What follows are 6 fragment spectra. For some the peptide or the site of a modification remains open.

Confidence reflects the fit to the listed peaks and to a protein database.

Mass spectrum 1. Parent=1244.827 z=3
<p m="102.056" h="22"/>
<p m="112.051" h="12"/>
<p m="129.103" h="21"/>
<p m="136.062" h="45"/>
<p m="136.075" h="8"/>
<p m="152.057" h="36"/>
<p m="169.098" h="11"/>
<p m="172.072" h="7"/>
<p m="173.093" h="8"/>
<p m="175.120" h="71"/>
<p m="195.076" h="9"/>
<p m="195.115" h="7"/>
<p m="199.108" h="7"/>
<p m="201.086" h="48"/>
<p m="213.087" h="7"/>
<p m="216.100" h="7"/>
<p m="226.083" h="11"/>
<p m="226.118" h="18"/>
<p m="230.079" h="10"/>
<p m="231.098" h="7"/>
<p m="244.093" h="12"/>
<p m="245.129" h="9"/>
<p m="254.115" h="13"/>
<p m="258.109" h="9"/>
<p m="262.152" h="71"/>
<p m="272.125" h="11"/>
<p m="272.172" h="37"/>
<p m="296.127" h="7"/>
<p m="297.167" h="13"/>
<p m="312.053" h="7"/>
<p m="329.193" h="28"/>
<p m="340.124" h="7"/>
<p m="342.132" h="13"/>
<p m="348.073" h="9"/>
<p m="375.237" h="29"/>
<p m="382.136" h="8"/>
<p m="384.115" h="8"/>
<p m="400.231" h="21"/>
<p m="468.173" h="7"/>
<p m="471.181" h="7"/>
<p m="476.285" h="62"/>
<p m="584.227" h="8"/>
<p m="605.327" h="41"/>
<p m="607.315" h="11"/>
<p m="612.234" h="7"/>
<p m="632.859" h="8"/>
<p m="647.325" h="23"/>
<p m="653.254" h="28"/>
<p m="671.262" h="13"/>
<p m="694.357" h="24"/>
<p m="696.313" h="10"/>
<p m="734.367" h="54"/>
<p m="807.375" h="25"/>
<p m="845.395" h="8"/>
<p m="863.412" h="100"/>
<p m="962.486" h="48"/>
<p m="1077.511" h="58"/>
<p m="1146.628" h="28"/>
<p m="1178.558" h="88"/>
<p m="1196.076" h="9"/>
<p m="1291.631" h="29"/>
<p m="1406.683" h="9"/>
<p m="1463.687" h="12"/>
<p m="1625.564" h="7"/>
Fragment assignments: 102.056 (a1), 172.072 (NG internal), 173.093 (a2), 175.120 (y1), 201.086 (b2), 213.087 (ET-H2O internal), 216.100 (NE-CO internal), 226.083 (NE-H2O internal), 230.079 (DN internal), 231.098 (ET internal), 244.093 (NE internal), 245.129 (y2-NH3), 254.115 (b3-H2O), 258.109 (AEG internal), 262.152 (y2), 272.125 (b3), 342.132 (PED internal), 375.237 (y3), 476.285 (y4), 584.227 (b7-H2O), 605.327 (y5), 671.262 (b8-H3PO4), 734.367 (y6), 845.395 (y7-H2O), 863.412 (y7), 962.486 (y8), 1077.511 (y9), 1178.558 (y10), 1291.631 (y11), 1406.683 (y12), 1463.687 (y13)
Top candidate: EAAEGSGS[Phospho]PEDVDNDNENENNGDITDVEEETLSR isolated at M+2 (prob. 50%) / EAAEGS[Phospho]GSPEDVDNDNENENNGDITDVEEETLSR isolated at M+2 (prob. 25%) / EAAEGS[Phospho]GSPEDVDNDNENENN[Deamidated]GDITDVEEETLSR isolated at M+1 (prob. 5%)
Protein: HMG box domain-containing protein (NCU07568, Q7S1Y5) | Species: Neurospora crassa | Observed mass: 3731.459 Da (M+2 peak)

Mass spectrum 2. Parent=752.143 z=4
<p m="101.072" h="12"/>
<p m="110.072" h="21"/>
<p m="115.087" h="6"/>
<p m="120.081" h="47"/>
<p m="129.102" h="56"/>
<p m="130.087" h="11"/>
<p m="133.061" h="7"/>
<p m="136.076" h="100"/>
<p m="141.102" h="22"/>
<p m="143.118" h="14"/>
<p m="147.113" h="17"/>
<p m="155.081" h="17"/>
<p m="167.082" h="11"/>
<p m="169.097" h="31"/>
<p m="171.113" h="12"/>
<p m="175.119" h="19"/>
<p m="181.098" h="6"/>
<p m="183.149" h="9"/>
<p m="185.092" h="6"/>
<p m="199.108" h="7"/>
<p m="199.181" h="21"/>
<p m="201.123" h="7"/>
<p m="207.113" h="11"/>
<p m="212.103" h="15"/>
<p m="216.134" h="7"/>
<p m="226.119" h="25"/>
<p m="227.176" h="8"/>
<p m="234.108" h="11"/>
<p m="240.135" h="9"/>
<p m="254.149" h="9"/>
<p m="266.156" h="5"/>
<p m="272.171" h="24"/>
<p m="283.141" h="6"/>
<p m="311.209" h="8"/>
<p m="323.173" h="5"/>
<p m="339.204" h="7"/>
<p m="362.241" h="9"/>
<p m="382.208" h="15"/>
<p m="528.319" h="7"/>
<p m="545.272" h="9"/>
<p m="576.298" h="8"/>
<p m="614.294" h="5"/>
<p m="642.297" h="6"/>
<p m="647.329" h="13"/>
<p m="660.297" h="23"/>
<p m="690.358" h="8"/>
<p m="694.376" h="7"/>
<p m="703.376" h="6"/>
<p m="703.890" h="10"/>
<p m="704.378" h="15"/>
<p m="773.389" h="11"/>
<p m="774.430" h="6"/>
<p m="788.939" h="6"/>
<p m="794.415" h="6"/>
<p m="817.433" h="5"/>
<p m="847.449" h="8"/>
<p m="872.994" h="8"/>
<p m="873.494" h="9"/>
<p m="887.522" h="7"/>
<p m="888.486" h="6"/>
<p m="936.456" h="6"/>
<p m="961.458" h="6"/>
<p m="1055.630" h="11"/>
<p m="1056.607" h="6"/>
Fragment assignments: 101.072 (imm. Q), 129.102 (y1-H2O), 130.087 (y1-NH3), 136.076 (imm. Y), 147.113 (y1), 199.181 (a2), 226.119 (PAG internal), 227.176 (b2), 254.149 (PGV internal), 283.141 (NPA internal), 339.204 (PAGI internal), 362.241 (y3), 382.208 (PGVQ internal), 528.319 (y10^2+), 545.272 (PGVQY internal), 660.297 (PGVQYD internal), 703.890 (y14-H3PO4^2+), 788.939 (y16-H3PO4^2+), 872.994 (y18-H3PO4^2+), 873.494 (y18-H3PO4^2+ isotope), 887.522 (y8), 1055.630 (y10)
Top candidate: LLPGVQYDIYPAGIAS[Phospho]PNPALNQAVSKK isolated at M+1 (prob. 85%)
Explained intensity: 45% | Protein: MIF4G domain-containing protein (NCU07868, U9WGE0) | Species: Neurospora crassa | Observed mass: 3004.543 Da (M+1 peak)

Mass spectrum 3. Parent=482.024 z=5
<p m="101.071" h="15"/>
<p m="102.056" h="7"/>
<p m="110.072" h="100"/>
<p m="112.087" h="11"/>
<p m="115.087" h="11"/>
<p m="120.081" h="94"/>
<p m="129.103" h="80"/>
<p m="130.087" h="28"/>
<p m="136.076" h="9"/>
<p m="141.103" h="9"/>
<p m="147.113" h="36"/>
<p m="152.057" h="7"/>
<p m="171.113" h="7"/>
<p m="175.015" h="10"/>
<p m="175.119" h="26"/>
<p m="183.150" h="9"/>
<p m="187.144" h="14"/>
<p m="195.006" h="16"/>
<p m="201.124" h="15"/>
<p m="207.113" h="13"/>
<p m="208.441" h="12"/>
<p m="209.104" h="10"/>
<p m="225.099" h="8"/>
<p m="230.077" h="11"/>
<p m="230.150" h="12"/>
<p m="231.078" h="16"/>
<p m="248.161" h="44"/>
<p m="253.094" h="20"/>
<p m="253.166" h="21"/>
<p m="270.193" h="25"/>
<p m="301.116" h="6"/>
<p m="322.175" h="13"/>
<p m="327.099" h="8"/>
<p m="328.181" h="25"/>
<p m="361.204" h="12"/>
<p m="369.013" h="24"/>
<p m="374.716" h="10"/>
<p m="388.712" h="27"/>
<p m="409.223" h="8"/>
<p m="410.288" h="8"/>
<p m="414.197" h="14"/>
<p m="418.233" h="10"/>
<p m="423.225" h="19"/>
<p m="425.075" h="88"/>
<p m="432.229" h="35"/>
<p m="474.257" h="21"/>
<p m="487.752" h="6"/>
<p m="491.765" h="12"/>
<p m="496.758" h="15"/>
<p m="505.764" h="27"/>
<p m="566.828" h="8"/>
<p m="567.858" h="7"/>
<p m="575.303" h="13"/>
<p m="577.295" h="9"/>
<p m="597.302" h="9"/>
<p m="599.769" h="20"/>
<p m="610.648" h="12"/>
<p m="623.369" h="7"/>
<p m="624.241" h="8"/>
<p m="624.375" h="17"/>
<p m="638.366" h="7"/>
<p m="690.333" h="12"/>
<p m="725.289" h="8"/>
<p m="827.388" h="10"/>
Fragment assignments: 102.056 (imm. E), 110.072 (imm. H), 112.087 (imm. R-NH3), 120.081 (imm. F), 129.103 (y1-H2O), 130.087 (y1-NH3), 147.113 (y1), 209.104 (AH internal), 225.099 (HS internal), 230.077 (GGD internal), 230.150 (y2-H2O), 248.161 (y2), 253.094 (DH internal), 253.166 (b2-NH3), 270.193 (b2), 301.116 (GGDA internal), 388.712 (b7-H3PO4^2+), 414.197 (y7^2+), 432.229 (b8-H3PO4^2+), 474.257 (y4), 505.764 (b9-H3PO4^2+), 575.303 (y5), 599.769 (y12^2+), 690.333 (y6), 827.388 (y7)
Top candidate: RLS[Phospho]GKDHSFVGGDAAHDTPETK isolated at M+1 (prob. 85%) / RLSGKDHS[Phospho]FVGGDAAHDTPETK isolated at M+1 (prob. 15%)
Explained intensity: 56% | Protein: Acid phosphatase (NCU09408, Q7S284) | Species: Neurospora crassa | Observed mass: 2405.084 Da (M+1 peak)

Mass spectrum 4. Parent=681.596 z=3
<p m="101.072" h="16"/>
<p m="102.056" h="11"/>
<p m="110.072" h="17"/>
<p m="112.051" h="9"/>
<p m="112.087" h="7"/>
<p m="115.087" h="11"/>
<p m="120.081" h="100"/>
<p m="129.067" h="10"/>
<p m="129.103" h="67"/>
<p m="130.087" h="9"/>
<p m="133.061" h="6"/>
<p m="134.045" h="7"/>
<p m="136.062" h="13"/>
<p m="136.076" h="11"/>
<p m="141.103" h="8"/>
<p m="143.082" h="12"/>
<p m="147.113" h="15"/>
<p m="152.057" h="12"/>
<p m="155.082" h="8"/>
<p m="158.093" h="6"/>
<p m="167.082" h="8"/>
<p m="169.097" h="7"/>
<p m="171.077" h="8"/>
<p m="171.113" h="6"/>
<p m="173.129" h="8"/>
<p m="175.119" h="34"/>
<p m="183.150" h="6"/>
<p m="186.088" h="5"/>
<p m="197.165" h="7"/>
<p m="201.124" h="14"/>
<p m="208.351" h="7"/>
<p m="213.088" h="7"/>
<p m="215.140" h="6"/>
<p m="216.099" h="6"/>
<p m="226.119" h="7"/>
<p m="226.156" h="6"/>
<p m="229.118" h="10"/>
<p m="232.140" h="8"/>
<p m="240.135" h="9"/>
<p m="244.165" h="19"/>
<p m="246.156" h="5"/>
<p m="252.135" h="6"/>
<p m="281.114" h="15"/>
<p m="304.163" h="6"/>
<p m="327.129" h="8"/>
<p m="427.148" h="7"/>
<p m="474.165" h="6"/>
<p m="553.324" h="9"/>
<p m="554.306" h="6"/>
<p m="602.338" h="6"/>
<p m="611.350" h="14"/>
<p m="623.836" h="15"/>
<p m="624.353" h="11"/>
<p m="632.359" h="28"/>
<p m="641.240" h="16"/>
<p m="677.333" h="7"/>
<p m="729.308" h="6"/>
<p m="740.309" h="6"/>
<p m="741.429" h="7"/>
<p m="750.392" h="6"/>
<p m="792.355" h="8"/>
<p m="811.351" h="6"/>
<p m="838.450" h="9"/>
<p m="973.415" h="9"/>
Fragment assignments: 102.056 (imm. E), 112.087 (imm. R-NH3), 120.081 (imm. F), 158.093 (y1-NH3), 175.119 (y1), 304.163 (y2), 327.129 (PGDG internal), 677.333 (y5), 792.355 (y6)
Top candidate: S[Phospho]MSM[Oxidation]DFPGDGKDLMEER isolated at M+2 (prob. 20%) / S[Phospho]M[Oxidation]SMDFPGDGKDLMEER isolated at M+2 (prob. 15%) / SM[Oxidation]S[Phospho]MDFPGDGKDLMEER isolated at M+2 (prob. 5%)
Observed mass: 2041.766 Da (M+2 peak)

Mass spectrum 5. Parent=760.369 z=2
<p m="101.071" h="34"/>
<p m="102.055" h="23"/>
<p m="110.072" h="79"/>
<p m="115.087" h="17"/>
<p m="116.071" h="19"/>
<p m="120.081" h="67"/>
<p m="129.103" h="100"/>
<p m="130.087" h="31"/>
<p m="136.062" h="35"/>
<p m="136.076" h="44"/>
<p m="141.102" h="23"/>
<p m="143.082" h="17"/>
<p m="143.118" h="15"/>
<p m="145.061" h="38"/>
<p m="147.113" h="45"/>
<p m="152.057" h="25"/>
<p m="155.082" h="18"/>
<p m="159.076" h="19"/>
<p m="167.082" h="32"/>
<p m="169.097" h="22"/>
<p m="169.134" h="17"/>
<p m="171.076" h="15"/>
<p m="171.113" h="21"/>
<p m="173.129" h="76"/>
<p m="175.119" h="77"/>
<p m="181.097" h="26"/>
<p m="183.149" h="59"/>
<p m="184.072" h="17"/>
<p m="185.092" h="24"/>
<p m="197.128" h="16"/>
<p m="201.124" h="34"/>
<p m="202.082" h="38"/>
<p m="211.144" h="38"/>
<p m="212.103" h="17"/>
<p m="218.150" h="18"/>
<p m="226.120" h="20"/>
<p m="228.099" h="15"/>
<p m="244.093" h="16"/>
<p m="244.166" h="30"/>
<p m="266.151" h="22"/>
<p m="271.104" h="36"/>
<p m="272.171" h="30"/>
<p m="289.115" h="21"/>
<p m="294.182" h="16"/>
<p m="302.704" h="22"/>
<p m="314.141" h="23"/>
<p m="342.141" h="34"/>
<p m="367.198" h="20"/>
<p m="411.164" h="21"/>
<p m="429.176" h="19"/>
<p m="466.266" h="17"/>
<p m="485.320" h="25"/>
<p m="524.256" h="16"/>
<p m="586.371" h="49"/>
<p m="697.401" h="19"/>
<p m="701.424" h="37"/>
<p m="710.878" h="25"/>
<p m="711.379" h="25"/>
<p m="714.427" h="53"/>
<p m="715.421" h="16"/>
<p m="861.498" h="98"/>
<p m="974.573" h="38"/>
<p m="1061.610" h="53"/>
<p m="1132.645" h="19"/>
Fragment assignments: 101.071 (imm. Q), 120.081 (imm. F), 129.103 (y1-H2O), 130.087 (y1-NH3), 145.061 (b2), 147.113 (y1), 184.072 (b3-H2O), 202.082 (b3), 271.104 (b4-H2O), 289.115 (b4), 342.141 (b5-H2O), 429.176 (b6-H2O), 485.320 (y4-H3PO4), 586.371 (y5-H3PO4), 710.878 (parent-H3PO4^2+), 711.379 (parent-H3PO4^2+ isotope), 714.427 (y6-H3PO4), 861.498 (y7-H3PO4), 974.573 (y8-H3PO4), 1061.610 (y9-H3PO4), 1132.645 (y10-H3PO4)
Top candidate: SGGSASLFQTLS[Phospho]RK isolated at M+1 (prob. 80%) / SGGSASLFQT[Phospho]LSRK isolated at M+1 (prob. 15%)
Protein: Phosphoinositide phospholipase C (plc-1, Q7SBR2) | Species: Neurospora crassa | Observed mass: 1518.723 Da (M+1 peak)

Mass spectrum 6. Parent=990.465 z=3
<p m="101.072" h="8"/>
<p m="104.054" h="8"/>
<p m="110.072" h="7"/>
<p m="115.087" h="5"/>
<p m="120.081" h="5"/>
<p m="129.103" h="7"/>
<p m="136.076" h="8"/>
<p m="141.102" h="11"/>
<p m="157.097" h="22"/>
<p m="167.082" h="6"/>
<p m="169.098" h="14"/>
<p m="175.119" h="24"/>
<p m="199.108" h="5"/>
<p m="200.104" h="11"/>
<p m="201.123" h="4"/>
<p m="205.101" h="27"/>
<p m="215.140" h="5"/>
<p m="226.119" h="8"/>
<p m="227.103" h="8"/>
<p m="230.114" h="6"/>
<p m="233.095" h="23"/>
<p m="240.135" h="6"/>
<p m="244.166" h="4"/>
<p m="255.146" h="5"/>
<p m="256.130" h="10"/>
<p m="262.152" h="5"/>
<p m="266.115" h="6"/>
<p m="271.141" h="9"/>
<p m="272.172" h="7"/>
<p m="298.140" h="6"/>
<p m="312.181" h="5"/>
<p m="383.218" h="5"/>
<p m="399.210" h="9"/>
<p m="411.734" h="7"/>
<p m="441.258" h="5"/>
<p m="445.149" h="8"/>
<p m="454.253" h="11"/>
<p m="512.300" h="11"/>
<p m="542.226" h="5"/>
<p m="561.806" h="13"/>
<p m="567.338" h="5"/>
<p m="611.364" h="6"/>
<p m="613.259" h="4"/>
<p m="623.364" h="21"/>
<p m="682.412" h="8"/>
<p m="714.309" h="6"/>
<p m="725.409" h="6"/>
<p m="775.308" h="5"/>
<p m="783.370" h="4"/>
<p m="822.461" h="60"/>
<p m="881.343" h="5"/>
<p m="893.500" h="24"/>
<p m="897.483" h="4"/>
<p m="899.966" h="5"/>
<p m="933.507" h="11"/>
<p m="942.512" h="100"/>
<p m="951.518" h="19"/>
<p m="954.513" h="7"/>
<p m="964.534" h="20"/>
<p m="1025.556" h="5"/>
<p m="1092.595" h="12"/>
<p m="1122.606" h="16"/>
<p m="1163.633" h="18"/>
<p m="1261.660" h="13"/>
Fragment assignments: 101.072 (imm. Q), 104.054 (imm. M), 110.072 (imm. H), 136.076 (imm. Y), 175.119 (y1), 205.101 (a2), 233.095 (b2), 240.135 (AAP internal), 256.130 (APS internal), 271.141 (AQA internal), 312.181 (y2), 383.218 (y3), 411.734 (y8^2+), 454.253 (y4), 567.338 (y5), 725.409 (y7), 775.308 (b8-H2O), 822.461 (y8), 893.500 (y9), 964.534 (y10), 1092.595 (y11), 1163.633 (y12)
Top candidate: TMMDGGSLPS[Phospho]PTYTATIAQAAPSAIAAHR isolated at M+2 (prob. 45%) / TMMDGGS[Phospho]LPSPTYTATIAQAAPSAIAAHR isolated at M+2 (prob. 15%) / TMMDGGSLPSPTYT[Phospho]ATIAQAAPSAIAAHR isolated at M+2 (prob. 10%) / TMMDGGSLPSPTYTAT[Phospho]IAQAAPSAIAAHR isolated at M+2 (prob. 10%)
Observed mass: 2968.373 Da (M+2 peak)

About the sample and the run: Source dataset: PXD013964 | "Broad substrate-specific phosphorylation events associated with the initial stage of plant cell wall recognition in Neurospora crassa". The sample material stems from Neurospora crassa. For digestion, trypsin was used. Tandem mass spectra were obtained on Q Exactive.